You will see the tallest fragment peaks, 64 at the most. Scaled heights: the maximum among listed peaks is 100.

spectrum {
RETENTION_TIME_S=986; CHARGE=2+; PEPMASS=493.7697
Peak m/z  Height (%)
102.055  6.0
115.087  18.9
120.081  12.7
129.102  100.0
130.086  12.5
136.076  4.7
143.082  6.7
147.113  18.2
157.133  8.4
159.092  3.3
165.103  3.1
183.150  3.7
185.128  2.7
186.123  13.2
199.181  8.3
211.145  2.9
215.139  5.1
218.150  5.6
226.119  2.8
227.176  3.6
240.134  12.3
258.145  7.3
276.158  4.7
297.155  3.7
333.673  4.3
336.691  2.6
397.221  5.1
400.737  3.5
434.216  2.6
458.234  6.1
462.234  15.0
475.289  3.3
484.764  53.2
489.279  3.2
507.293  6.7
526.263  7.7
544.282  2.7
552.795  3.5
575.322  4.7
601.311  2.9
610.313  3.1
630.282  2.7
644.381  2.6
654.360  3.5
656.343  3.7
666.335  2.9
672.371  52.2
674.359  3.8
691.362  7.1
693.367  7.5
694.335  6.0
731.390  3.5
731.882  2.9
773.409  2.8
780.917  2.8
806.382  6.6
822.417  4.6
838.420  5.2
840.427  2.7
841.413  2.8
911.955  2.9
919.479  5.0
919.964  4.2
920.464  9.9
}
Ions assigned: 147.113 y1 +K; 276.158 y2 +E; 462.234 y3 +W; 575.322 y4 +I; 672.371 y5 +P; 336.691 y5++; 400.737 y6++ +K; 840.427 b7; 129.102 y1-H2O; 130.086 y1-NH3; 258.145 y2-H2O; 654.360 y5-H2O; 297.155 b3-H2O; 507.293 b5-H2O; 693.367 b6-H2O; 822.417 b7-H2O; 102.055 a1; 484.764 p-H2O++; 397.221 internal PIW; 159.092 immonium W
Proposed sequence: EGKPIWEK
How sure: almost certain
Chemical formula: C46H71N11O13; Calculated monoisotopic mass: 985.5233 Da; Intensity explained: 58%; Protein match: Lipolytic protein G-D-S-L family (Amuc_0022, B2UL80); Residues: 67-74; Taxon: Akkermansia muciniphila; Residues whose order the peaks leave open: E1-G2

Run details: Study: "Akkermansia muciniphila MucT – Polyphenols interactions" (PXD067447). The specimen is from Akkermansia muciniphila ATCC BAA-835. Recorded for this sample: strain: MucT (ATCC BAA-835); material: cells; medium: basal medium; treatment: vehicle control; time: 12 h. The proteins underwent trypsin digestion. Tandem mass spectra were obtained on Orbitrap Exploris 480 by means of HCD fragmentation.